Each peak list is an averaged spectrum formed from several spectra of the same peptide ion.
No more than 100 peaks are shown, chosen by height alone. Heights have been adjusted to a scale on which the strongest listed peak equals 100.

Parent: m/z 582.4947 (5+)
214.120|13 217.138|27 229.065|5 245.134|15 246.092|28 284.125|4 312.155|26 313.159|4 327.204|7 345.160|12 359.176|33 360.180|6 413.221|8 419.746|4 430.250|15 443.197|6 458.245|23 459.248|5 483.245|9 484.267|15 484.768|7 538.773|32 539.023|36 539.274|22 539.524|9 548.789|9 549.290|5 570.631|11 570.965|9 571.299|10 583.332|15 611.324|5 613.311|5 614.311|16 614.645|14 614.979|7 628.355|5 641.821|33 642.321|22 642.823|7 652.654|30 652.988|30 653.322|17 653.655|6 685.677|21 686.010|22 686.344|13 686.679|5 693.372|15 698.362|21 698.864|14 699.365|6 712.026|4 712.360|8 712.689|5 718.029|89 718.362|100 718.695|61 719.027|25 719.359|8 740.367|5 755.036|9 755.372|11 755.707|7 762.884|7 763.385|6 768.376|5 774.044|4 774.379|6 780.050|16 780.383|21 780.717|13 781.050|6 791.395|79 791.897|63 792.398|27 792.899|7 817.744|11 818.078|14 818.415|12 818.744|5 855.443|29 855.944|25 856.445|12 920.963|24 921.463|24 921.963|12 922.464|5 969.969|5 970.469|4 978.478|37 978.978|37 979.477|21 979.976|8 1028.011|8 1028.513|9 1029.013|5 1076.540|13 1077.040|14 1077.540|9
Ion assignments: 419.75 -> y6^2; 484.27 -> y7^2 +E; 548.79 -> y8^2 +E; 613.31 -> y9^2 +E; 641.82 -> y10^2 +G; 698.36 -> y11^2 +I; 762.88 -> y12^2 +E; 791.40 -> y13^2 +G; 855.44 -> y14^2 +K; 570.63 -> y14^3; 920.96 -> y15^2 +M; 614.31 -> y15^3; 978.48 -> y16^2 +D; 652.65 -> y16^3; 1028.01 -> y17^2 +V; 685.68 -> y17^3; 1076.54 -> y18^2 +P; 718.03 -> y18^3; 780.05 -> y20^3 +GE; 817.74 -> y21^3 +L; 245.13 -> b2 +IM; 359.18 -> b3 +N; 458.25 -> b4 +V; 628.36 -> b6 +LG; 969.97 -> y16-17^2; 611.32 -> b6-17; 740.37 -> b7-17; 217.14 -> a2; 430.25 -> a4; 214.12 -> internal NV; 246.09 -> internal MN; 284.13 -> internal GEP; 312.16 -> internal PVD; 327.20 -> internal NVL; 345.16 -> internal MNV; 443.20 -> internal PVDM; 571.30 -> internal PVDMK; 313.16 -> internal PVD+i; 360.18 -> b3+i; 459.25 -> b4+i; 484.77 -> y7^2+i; 549.29 -> y8^2+i; 570.97 -> y14^3+i; 614.65 -> y15^3+i; 614.98 -> y15^3+2i; 642.32 -> y10^2+i; 642.82 -> y10^2+2i; 652.99 -> y16^3+i; 653.32 -> y16^3+2i; 653.66 -> y16^3+3i; 686.01 -> y17^3+i; 686.34 -> y17^3+2i; 686.68 -> y17^3+3i; 698.86 -> y11^2+i; 699.37 -> y11^2+2i; 718.36 -> y18^3+i; 718.70 -> y18^3+2i; 719.03 -> y18^3+3i; 763.39 -> y12^2+i; 780.38 -> y20^3+i; 780.72 -> y20^3+2i; 781.05 -> y20^3+3i; 791.90 -> y13^2+i; 792.40 -> y13^2+2i; 792.90 -> y13^2+3i; 818.08 -> y21^3+i; 818.42 -> y21^3+2i; 818.74 -> y21^3+3i; 855.94 -> y14^2+i; 856.45 -> y14^2+2i; 921.46 -> y15^2+i; 921.96 -> y15^2+2i; 922.46 -> y15^2+3i; 970.47 -> y16-17^2+i; 978.98 -> y16^2+i; 979.48 -> y16^2+2i; 979.98 -> y16^2+3i; 1028.51 -> y17^2+i; 1029.01 -> y17^2+2i; 1077.04 -> y18^2+i; 1077.54 -> y18^2+2i
Assignment: IMNVLGEPVDMKGEIGEEERWAIHR
Conf.: high, 99%
Molecular formula: C126H202N36O39S2 | Theoretical neutral mass: 2907.4371 Da | Intensity explained: 87% | Bonds covered: 18 of 24 | Protein match: ATP synthase subunit beta (atpD, P0ABB4) | Organism: Escherichia coli | Residues whose order the peaks leave open: I1-M2, R20-R25

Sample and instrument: The sample comes from Escherichia coli. How were the ions fragmented? By HCD.